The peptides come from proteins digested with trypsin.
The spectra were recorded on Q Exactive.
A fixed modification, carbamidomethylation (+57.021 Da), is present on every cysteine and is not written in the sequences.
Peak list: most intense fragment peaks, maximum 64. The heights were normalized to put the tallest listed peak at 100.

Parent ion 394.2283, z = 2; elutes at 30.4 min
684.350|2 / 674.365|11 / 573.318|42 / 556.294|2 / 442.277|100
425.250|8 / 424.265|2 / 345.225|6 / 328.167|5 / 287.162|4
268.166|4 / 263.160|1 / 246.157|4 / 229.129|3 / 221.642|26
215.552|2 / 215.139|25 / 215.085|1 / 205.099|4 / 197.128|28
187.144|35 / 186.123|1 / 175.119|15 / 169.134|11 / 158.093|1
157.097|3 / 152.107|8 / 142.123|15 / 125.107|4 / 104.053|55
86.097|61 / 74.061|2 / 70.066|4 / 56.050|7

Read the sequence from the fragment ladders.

The neutral mass of the precursor (m/z 394.2283, 2+) is 786.442 Da.

Stepping through the y ions from the C-terminus, beginning from water plus a proton (19.018):
y1 175.119: +156.101 = R
y2 246.157: +71.038 = A
y3 345.225: +99.068 = V
y4 442.277: +97.052 = P
y5 573.318: +131.041 = M
y6 674.365: +101.047 = T
What is left from the last y ion to MH+: 113.08 = L/I

Match: LTMPVAR, calculated mass 786.442 Da. The ladders do not distinguish L from I.

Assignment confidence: 99%
Interpreted peaks:
70.07: Imm-P
74.06: Imm-T
86.10: Imm-L/I
104.05: Imm-M
158.09: y1-NH3
175.12: y1
187.14: a2
197.13: b2-H2O
215.14: b2
221.64: y4²⁺
229.13: y2-NH3
246.16: y2
268.17: internal PVA
287.16: y5²⁺
328.17: b3-H2O
345.23: y3
424.27: y4-H2O
425.25: y4-NH3
442.28: y4
556.29: y5-NH3
573.32: y5
674.37: y6